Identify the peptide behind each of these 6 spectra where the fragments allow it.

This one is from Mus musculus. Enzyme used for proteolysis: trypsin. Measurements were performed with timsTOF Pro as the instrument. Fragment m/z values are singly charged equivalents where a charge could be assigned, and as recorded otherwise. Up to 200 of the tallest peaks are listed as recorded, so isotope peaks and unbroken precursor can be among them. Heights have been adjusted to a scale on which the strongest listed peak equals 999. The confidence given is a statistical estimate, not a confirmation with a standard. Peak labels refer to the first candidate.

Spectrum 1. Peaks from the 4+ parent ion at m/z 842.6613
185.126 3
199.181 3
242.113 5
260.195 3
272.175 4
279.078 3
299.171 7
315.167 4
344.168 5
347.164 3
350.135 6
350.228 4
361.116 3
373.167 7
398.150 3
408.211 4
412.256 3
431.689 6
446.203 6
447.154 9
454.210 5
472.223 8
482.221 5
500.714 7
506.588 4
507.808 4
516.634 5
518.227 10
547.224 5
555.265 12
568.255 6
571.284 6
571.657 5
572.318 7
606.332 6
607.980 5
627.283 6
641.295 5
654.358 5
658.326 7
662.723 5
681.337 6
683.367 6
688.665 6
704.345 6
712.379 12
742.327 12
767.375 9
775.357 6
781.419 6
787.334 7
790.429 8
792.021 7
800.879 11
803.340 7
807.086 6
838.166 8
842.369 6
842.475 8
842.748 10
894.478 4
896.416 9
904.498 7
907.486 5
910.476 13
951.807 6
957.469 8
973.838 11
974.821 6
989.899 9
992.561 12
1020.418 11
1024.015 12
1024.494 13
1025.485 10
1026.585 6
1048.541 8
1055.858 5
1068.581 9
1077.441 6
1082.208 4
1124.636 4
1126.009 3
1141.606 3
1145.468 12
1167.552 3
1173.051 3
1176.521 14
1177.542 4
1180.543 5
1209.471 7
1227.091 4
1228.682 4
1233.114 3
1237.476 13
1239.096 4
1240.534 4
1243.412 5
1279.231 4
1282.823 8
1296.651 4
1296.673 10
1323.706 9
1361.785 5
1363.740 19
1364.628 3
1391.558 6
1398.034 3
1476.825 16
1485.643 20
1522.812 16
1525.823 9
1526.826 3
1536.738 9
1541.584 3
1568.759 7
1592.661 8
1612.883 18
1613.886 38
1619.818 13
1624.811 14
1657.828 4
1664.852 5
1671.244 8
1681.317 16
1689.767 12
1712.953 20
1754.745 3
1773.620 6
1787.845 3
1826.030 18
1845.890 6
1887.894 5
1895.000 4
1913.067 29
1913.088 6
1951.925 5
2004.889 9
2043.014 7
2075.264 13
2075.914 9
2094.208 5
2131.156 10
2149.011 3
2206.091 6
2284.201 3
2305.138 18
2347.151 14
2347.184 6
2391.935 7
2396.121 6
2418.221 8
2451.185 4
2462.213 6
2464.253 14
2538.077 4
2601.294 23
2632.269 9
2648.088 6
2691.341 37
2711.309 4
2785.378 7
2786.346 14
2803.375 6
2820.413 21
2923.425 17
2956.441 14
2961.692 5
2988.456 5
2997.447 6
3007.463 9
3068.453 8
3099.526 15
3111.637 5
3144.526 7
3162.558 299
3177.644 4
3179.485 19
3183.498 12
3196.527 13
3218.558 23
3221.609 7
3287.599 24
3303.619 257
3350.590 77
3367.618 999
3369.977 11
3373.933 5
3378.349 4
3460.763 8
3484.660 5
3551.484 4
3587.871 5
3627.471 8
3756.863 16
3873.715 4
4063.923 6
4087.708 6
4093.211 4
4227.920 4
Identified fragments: 904.498 -> y7 | 1363.740 -> y11 | 1476.825 -> y12 +L | 1613.886 -> y13 +H | 1712.953 -> y14 +V | 571.657 -> y14+++ | 1826.030 -> y15 +L | 1913.067 -> y16 +S | 992.561 -> y17++ +A | 2131.156 -> y18 +M[Oxidation] | 299.171 -> b3 +GLQ | 446.203 -> b4 +M[Oxidation] | 1020.418 -> b9 | 1077.441 -> b10 +G | 1237.476 -> b11 +C[Carbamidomethyl] | 1754.745 -> b16 | 2004.889 -> b18 +HL | 2075.914 -> b19 +A | 2284.201 -> y20-CH4SO | 2711.309 -> y23-NH3 | 3179.485 -> y27-H2O | 704.345 -> b7-CH4SO | 1391.558 -> b13-CH4SO | 3367.618 -> precursor
Peptide: GLQM[Oxidation]HGQHDGC[Carbamidomethyl]M[Oxidation]ASLVHLAFQIYEALRPR (fairly high, 90%)
Modified residues: oxidation on M4, carbamidomethylation on C11 and oxidation on M12
Molecular formula: C145H227N45O42S3
Protein: Exportin-5 (Xpo5, Q924C1)

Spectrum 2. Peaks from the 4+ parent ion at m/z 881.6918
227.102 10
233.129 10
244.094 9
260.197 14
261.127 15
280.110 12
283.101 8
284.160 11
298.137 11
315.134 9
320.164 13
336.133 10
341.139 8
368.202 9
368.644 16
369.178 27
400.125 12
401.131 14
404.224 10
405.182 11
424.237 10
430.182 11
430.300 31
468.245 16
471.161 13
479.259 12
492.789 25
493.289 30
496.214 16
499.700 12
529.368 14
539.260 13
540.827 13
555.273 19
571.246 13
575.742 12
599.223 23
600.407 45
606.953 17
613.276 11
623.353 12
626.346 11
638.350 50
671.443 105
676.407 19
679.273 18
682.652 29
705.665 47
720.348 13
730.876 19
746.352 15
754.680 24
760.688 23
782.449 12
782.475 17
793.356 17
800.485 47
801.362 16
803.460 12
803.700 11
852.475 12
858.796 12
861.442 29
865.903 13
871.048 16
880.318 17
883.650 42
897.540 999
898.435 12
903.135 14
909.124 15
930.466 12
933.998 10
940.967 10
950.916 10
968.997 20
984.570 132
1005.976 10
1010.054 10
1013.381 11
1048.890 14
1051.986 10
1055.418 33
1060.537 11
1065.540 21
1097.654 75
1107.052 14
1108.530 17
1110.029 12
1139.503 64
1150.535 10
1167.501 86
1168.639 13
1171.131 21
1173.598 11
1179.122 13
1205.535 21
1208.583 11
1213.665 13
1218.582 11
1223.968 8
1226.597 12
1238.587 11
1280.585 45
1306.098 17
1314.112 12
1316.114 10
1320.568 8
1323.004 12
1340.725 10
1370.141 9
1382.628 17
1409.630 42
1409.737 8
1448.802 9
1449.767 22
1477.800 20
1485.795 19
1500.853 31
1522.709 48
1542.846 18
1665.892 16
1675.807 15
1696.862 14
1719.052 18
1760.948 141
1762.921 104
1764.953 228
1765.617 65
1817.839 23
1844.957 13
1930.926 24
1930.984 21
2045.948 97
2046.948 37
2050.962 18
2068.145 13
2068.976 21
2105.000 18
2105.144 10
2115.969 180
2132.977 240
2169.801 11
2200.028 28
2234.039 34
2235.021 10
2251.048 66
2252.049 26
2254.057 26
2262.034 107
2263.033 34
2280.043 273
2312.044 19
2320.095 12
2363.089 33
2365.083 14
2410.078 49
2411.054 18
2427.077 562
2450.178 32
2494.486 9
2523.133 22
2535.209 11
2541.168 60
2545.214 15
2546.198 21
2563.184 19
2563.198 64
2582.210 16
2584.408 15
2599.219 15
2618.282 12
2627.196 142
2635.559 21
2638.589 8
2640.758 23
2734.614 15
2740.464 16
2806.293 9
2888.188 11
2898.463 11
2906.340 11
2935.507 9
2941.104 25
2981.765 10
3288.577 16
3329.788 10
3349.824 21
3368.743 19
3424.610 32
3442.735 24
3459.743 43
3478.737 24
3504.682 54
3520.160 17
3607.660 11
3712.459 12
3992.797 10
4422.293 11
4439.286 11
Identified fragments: 260.197 -> y2 +LK | 430.300 -> y4 +GL | 529.368 -> y5 +V | 600.407 -> y6 +A | 671.443 -> y7 +A | 800.485 -> y8 +E | 897.540 -> y9 +P | 984.570 -> y10 +S | 492.789 -> y10++ | 1097.654 -> y11 +L | 1930.984 -> y18 | 1179.122 -> y22++ | 400.125 -> b3 +DHM[Oxidation] | 471.161 -> b4 +A | 599.223 -> b5 +Q | 368.644 -> b6++ +H | 1167.501 -> b10 | 1280.585 -> b11 +L | 1409.630 -> b12 +E | 1522.709 -> b13 +I | 865.903 -> b15++ +AH | 1817.839 -> b16 +S | 1930.926 -> b17 +L | 2045.948 -> b18 +D | 682.652 -> b18+++ | 2132.977 -> b19 +S | 2280.043 -> b20 +F | 760.688 -> b20+++ | 2427.077 -> b21 +M[Oxidation] | 2627.196 -> b23 +LS | 1314.112 -> b23++ | 782.475 -> y8-H2O | 336.133 -> b3-CH4SO | 575.742 -> b10-NH3++ | 2068.976 -> b19-CH4SO | 2115.969 -> b19-NH3 | 2262.034 -> b20-H2O | 2363.089 -> b21-CH4SO | 1205.535 -> b21-NH3++ | 2523.133 -> b22-NH3 | 2563.198 -> b23-CH4SO | 2906.340 -> b26-H2O | 1139.503 -> a10 | 2252.049 -> a20 | 227.102 -> int. PE | 233.129 -> int. M[Oxidation]L-CO | 261.127 -> int. M[Oxidation]L | 298.137 -> int. PEA | 369.178 -> int. PEAA | 468.245 -> int. PEAAV | 493.289 -> y10++ M+1 | 2046.948 -> b18 M+1 | 2263.033 -> b20-H2O M+1
Peptide: DHM[Oxidation]AQHFNGLLEIAHSLDSFM[Oxidation]LSPEAAVGLLK (high, 99%)
Modified residues: oxidation on M3 and oxidation on M21
Molecular formula: C156H243N41O48S2
Protein: Transportin-3 (Tnpo3, Q6P2B1)

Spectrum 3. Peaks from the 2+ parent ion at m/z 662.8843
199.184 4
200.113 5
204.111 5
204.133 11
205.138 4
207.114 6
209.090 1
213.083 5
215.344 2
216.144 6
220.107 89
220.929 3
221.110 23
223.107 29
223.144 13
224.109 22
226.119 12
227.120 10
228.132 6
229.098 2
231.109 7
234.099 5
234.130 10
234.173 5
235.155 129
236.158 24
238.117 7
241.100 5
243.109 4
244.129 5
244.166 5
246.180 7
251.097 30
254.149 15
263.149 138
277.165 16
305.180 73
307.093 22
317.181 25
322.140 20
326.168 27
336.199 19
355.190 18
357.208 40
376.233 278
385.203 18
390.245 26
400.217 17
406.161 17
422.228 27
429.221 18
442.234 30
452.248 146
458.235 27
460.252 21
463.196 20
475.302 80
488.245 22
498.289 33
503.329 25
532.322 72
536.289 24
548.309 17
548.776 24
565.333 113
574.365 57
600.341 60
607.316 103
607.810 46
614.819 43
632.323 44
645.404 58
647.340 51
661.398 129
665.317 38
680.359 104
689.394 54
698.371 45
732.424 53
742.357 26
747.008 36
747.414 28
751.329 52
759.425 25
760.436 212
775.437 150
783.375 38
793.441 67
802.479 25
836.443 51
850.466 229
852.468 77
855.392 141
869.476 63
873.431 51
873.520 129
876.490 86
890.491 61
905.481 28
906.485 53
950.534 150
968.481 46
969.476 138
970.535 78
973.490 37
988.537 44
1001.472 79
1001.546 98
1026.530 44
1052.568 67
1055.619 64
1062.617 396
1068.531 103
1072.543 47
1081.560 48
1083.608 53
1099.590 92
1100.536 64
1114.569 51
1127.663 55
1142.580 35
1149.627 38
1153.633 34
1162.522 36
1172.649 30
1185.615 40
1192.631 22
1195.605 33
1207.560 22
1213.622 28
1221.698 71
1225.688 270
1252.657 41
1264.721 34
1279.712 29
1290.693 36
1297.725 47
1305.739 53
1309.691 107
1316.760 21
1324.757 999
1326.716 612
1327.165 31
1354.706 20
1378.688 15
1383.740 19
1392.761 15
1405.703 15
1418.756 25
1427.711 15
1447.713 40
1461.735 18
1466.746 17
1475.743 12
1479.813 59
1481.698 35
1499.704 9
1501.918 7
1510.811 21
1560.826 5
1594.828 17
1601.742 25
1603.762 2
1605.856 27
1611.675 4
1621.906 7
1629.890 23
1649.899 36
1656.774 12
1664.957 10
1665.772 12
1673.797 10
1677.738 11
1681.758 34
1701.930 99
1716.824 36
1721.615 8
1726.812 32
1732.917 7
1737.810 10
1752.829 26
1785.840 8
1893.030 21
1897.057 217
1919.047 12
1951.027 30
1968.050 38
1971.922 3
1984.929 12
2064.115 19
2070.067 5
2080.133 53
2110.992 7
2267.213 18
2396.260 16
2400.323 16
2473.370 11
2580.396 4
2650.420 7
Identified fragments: none
Peptide: no reliable match

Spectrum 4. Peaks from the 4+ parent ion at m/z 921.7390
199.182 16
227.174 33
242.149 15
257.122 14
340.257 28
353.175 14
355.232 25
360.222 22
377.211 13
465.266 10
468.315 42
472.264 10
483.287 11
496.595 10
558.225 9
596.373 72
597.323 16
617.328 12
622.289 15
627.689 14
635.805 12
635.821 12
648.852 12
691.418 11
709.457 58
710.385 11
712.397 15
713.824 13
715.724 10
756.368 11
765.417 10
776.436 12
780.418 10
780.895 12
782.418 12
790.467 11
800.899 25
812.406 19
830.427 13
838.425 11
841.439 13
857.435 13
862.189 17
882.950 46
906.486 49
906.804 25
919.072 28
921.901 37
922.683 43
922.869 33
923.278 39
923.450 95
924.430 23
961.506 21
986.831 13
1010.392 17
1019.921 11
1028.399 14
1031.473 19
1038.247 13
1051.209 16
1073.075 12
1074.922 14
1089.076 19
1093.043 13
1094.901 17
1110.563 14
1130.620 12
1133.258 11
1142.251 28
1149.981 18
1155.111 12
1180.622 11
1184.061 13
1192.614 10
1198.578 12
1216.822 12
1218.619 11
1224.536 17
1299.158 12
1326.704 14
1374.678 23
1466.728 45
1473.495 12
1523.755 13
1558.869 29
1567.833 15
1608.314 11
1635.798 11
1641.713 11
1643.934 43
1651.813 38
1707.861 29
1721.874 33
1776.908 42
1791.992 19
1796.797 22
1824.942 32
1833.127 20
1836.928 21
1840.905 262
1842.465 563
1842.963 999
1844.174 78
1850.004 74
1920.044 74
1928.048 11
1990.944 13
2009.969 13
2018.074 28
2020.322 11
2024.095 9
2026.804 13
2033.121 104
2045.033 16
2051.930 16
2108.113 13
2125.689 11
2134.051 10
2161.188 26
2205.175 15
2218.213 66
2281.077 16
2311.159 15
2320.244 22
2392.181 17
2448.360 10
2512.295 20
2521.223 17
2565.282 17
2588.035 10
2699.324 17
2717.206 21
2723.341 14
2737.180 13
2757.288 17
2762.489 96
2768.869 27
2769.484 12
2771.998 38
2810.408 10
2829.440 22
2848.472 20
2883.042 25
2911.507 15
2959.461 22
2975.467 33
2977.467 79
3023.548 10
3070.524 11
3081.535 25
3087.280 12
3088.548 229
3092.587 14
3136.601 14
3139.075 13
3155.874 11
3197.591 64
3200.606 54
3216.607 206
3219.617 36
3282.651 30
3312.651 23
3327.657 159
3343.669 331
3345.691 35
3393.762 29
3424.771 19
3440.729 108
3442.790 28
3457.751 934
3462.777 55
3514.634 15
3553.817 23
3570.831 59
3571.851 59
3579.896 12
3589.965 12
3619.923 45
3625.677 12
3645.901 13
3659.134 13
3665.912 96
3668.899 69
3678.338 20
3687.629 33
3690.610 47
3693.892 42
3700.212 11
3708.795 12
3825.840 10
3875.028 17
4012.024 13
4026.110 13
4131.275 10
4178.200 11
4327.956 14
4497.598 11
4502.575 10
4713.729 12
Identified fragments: 360.222 -> y3 +VNK | 710.385 -> y6 +NHV | 1791.992 -> y16 | 1920.044 -> y18 +AG | 2033.121 -> y19 +L | 2161.188 -> y20 +Q | 2218.213 -> y21 +G | 2975.467 -> y27 | 3216.607 -> y29 +QI | 3457.751 -> y31 +LQ | 3570.831 -> y32 +I | 227.174 -> b2 +II | 340.257 -> b3 +L | 468.315 -> b4 +Q | 596.373 -> b5 +Q | 709.457 -> b6 +I | 1466.728 -> b12 | 1523.755 -> b13 +G | 1651.813 -> b14 +Q | 882.950 -> b15++ +L | 2392.181 -> b21 | 3088.548 -> b28 | 2829.440 -> y26-NH3 | 3327.657 -> y30-NH3 | 3393.762 -> y31-CH4SO | 3440.729 -> y31-NH3 | 3553.817 -> y32-NH3 | 1776.908 -> y32-H2O++ | 3070.524 -> b28-H2O | 199.182 -> a2 | 1842.465 -> precursor++ | 242.149 -> int. LQ | 257.122 -> int. QQ | 355.232 -> int. ILQ | 1842.963 -> precursor++ M+1 | 3571.851 -> y32 M+1
Peptide: IILQQIEEHM[Oxidation]NTGQLAGFSHQIGSLVLNHVVNK (fairly high, 90%)
Modified residues: oxidation on M10
Molecular formula: C162H263N47O49S
Protein: Kinetochore-associated protein 1 (Kntc1, Q8C3Y4)

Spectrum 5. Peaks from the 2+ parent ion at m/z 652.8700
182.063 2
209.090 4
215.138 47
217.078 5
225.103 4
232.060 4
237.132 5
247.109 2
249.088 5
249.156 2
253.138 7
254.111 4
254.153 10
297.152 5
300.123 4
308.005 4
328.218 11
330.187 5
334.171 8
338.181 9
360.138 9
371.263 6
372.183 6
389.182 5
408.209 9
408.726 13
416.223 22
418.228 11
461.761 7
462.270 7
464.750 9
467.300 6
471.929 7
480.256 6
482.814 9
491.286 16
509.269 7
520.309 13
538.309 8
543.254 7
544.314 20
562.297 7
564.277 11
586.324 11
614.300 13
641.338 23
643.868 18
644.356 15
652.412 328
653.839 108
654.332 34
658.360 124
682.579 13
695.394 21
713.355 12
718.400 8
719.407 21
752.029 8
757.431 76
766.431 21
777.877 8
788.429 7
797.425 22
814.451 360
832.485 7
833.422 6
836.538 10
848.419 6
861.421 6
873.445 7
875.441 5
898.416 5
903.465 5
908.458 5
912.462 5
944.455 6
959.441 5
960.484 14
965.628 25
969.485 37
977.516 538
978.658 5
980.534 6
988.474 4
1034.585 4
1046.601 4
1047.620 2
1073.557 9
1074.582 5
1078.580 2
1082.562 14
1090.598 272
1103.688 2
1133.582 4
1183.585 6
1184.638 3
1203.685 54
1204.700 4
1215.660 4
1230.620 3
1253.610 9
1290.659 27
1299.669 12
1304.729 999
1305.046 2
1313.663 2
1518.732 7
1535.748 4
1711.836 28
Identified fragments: none
Peptide: unassigned

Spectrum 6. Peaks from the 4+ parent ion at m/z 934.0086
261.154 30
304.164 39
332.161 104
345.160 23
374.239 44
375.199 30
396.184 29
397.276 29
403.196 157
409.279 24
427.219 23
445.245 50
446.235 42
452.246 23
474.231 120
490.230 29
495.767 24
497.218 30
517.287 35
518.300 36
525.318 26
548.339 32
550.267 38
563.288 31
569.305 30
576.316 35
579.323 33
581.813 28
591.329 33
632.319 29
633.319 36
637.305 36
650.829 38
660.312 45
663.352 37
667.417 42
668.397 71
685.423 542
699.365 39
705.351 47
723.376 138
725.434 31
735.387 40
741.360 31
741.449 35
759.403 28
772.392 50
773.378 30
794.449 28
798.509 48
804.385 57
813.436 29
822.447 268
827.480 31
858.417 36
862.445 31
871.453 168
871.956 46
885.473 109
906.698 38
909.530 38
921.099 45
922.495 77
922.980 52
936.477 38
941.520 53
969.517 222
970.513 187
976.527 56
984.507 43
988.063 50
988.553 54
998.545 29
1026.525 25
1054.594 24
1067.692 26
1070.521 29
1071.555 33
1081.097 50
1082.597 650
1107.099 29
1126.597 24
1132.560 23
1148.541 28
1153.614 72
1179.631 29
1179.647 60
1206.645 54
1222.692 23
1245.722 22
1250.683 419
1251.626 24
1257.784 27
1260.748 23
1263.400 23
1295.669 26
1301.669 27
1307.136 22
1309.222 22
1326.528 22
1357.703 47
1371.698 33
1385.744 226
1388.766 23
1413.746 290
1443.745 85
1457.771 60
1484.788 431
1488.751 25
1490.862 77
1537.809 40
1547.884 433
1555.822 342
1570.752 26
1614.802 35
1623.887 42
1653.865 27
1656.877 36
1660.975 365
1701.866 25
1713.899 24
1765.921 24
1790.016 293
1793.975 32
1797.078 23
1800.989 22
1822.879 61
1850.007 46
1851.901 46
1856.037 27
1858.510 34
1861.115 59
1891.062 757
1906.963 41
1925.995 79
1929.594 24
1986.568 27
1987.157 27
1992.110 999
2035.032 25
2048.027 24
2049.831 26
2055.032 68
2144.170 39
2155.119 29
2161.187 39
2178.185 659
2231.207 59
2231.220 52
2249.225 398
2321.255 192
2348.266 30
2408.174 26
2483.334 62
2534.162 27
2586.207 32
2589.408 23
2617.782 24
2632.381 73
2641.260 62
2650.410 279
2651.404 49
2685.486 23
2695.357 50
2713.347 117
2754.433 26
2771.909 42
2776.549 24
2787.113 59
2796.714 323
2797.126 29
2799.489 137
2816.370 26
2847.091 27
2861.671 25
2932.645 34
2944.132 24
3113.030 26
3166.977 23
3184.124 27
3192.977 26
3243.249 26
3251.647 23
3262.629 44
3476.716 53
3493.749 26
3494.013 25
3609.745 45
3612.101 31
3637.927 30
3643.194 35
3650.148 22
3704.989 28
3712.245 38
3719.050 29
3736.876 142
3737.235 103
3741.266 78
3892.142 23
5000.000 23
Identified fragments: 261.154 -> y2 +NK | 374.239 -> y3 +L | 685.423 -> y6 +PTL | 798.509 -> y7 +I | 1490.862 -> y13 | 1547.884 -> y14 +G | 1660.975 -> y15 +L | 1790.016 -> y16 +E | 1891.062 -> y17 +T | 1992.110 -> y18 +T | 2178.185 -> y19 +W | 2249.225 -> y20 +A | 2483.334 -> y22 +YA | 723.376 -> b7 | 822.447 -> b8 +V | 969.517 -> b9 +F | 1082.597 -> b10 +L | 1179.647 -> b11 +P | 1250.683 -> b12 +A | 1413.746 -> b13 +Y | 1484.788 -> b14 +A | 1555.822 -> b15 +A | 871.453 -> b16++ +W | 667.417 -> y6-H2O | 668.397 -> y6-NH3 | 1245.722 -> y11-H2O | 2231.220 -> y20-H2O | 581.813 -> b11-NH3++ | 1537.809 -> b15-H2O | 862.445 -> b16-H2O++ | 1925.995 -> b18-H2O | 2055.032 -> b19-H2O | 794.449 -> a8 | 941.520 -> a9 | 1222.692 -> a12 | 332.161 -> int. PAY | 375.199 -> int. QVF | 403.196 -> int. PAYA | 445.245 -> int. LPAY | 474.231 -> int. PAYAA | 660.312 -> int. PAYAAW | 871.956 -> b16++ M+1 | 970.513 -> b9 M+1
Peptide: VVSATHQVFLPAYAAWTTELGNLQSHLIPTLLNK (high, 99%)
Modified residues: none
Molecular formula: C173H270N44O48
Protein: RAB11-binding protein RELCH (Relch, Q148V7)